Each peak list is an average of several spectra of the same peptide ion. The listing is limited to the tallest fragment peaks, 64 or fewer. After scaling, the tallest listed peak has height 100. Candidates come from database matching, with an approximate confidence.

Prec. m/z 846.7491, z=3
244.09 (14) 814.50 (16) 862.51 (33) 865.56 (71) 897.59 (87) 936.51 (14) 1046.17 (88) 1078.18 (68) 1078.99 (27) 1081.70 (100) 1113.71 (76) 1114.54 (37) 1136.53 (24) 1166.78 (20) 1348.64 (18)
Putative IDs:
  AAGLATM(+15.99)IAAM(+15.99)RPDIDNIDEYVR - 60%
Explained peaks:
m/z 1136.53: y9
m/z 1348.64: y11
m/z 897.59: y15²⁺
m/z 1078.18: y18²⁺
m/z 1113.71: y19²⁺

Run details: This sample is of Zea mays origin. The experiment used HCD for fragmentation. Expect fragment mass errors of up to 0.5 m/z.